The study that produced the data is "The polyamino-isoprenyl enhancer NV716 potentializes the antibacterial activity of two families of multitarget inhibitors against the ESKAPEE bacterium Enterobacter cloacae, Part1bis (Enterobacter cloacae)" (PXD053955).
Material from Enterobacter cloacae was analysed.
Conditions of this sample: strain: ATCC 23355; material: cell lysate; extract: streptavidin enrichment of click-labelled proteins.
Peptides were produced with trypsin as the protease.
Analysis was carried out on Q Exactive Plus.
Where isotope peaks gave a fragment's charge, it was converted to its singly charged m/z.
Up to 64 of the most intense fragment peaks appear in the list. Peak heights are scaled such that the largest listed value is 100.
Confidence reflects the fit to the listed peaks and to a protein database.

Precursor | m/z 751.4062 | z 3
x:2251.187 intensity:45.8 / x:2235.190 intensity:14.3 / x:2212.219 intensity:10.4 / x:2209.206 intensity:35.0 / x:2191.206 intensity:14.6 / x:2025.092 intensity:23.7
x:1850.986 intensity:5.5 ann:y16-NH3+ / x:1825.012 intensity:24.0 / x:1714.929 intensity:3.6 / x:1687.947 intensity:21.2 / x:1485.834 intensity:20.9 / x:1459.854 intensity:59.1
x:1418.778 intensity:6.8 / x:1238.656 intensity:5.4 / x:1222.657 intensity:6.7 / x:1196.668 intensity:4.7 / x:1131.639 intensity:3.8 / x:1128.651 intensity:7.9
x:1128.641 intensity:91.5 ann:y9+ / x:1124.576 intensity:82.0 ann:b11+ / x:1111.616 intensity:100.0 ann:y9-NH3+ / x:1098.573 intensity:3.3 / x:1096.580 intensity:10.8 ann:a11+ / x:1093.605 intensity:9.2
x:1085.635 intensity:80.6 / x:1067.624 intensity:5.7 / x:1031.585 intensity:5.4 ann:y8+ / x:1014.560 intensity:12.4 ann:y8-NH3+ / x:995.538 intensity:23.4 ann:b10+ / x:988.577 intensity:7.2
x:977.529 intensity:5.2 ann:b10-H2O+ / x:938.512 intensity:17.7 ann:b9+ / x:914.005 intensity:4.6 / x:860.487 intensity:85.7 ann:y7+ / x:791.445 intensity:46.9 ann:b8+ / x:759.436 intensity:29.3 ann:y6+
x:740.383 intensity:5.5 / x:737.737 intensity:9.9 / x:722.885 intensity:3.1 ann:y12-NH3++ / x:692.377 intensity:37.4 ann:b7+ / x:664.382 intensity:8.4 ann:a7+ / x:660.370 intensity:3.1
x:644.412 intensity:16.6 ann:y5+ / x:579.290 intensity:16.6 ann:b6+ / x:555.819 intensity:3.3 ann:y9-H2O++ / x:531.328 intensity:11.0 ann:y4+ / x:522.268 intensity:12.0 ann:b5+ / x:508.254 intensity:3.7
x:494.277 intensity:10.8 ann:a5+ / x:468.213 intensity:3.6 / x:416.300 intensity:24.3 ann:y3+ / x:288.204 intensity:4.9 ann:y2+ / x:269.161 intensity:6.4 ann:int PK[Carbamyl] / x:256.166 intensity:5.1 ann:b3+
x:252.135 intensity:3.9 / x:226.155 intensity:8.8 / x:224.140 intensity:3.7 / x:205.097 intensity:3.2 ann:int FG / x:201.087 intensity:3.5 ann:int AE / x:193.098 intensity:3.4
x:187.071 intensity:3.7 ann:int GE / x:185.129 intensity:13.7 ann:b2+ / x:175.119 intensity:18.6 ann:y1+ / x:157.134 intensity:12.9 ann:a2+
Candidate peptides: {"ALAEHGIVFGEPK[Carbamyl]TDIDKIR": "probable"}
Molecular formula: C100H162N28O31; Calculated mass: 2251.1961 Da; Bonds covered: 17 of 19; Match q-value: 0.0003; Neutral mass: 2251.197 Da; Order not fixed by the main ion series: A1-L2, E4-H5